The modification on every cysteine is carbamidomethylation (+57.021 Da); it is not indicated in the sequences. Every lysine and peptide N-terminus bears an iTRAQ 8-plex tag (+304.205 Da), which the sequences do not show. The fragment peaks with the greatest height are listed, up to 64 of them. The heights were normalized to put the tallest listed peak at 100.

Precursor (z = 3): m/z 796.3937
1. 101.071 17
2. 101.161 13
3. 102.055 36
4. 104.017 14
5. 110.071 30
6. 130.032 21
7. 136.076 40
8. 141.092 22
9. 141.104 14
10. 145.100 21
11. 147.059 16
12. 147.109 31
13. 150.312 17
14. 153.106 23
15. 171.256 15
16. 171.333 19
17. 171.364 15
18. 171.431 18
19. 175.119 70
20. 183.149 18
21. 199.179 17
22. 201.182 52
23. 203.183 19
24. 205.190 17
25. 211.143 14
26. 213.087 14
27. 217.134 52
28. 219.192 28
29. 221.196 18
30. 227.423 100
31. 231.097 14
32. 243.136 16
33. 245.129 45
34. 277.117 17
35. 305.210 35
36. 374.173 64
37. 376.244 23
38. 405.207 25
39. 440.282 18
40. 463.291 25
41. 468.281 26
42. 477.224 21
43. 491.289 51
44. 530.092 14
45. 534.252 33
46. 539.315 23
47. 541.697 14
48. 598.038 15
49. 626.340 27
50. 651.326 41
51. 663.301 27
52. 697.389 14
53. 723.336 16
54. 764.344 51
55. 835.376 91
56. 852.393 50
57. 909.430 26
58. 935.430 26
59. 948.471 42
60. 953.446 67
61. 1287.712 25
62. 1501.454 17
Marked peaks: {"Imm-E": 102.055, "y1": 175.119, "intact tag": 305.210, "internal-PFE": 374.173, "y3": 405.207, "a1": 463.291, "b1": 491.289, "y4": 534.252, "b2": 651.326, "y5": 663.301, "y6": 764.344, "y7": 835.376, "b4": 852.393, "b5-H2O": 935.430, "y8": 948.471, "b5": 953.446}
Top candidate: WCSNTPFELIATEETER - 0.90
Elemental formula: C97[13C]7H159N26[15N]O35S | Share of listed intensity explained: 41% | Bond coverage: 11 of 16 | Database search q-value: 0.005 | Order not shown by the fragments: S3-N4, P6-L9, T15-E16

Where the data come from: The sample analysed here came from Capra hircus. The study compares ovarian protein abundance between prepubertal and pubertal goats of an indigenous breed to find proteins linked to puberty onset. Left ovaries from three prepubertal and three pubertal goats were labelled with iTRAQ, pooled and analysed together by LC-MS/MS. Conditions of this sample: strain: Anhui white goat; material: ovary; itraq mix: prepubertal and pubertal ovaries. Proteolysis: trypsin. The instrument was Q Exactive HF.